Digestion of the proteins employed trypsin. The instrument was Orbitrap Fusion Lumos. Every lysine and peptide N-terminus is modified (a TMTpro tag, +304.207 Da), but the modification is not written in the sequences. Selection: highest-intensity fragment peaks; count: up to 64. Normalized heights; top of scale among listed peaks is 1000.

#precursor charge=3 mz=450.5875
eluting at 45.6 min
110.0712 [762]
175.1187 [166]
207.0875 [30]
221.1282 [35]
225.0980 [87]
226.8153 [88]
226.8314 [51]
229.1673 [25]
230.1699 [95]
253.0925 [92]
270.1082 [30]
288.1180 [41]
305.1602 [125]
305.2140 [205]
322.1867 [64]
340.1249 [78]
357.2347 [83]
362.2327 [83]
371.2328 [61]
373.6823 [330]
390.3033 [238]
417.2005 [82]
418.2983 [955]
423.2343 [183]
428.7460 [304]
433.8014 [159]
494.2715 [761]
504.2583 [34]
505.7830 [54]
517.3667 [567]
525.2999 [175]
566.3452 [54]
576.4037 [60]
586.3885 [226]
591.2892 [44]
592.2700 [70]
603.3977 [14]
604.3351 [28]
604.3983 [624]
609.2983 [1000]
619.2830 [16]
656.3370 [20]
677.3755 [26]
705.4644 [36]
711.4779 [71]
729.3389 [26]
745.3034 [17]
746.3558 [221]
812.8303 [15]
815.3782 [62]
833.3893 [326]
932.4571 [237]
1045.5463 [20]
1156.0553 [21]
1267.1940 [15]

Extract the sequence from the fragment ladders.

Precursor: m/z 450.5875; charge: 3+; neutral mass: 1348.741 Da.

y ions in order from the C-terminus, measured from water plus a proton (19.018):
y1 175.1187: +156.1009 = R
y2 322.1867: +147.0680 = F
y3 423.2343: +101.0476 = T
y4 494.2715: +71.0372 = A
y5 609.2983: +115.0268 = D
y6 746.3558: +137.0575 = H
y7 833.3893: +87.0335 = S
y8 932.4571: +99.0678 = V
MH+ - last y ion: 417.29 = L/I with the terminal +304.21

We read the b series from the N-terminus, starting from a proton (1.007):
b1 418.2983: +417.2910 = L/I with the terminal +304.21
b2 517.3667: +99.0684 = V
b3 604.3983: +87.0316 = S

LVSHDATFR matches; calculated mass 1348.742 Da. Telling L from I takes more than these masses.

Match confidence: confident, 99%
Annotation:
* 110.07 = H immonium
* 175.12 = y1
* 207.09 = int SH-H2O
* 225.10 = int SH
* 253.09 = int HD
* 270.11 = int DAT-H2O
* 288.12 = int DAT
* 305.16 = y2-NH3
* 305.21 = intact tag
* 322.19 = y2
* 340.12 = int SHD
* 371.23 = b4²⁺
* 373.68 = y6²⁺
* 390.30 = a1
* 417.20 = y7²⁺
* 418.30 = b1
* 423.23 = y3
* 428.75 = b5²⁺
* 494.27 = y4
* 505.78 = b7-H2O²⁺
* 517.37 = b2
* 576.40 = a3
* 586.39 = b3-H2O
* 591.29 = y5-H2O
* 592.27 = y5-NH3
* 604.40 = b3
* 609.30 = y5
* 746.36 = y6
* 815.38 = y7-H2O
* 833.39 = y7
* 932.46 = y8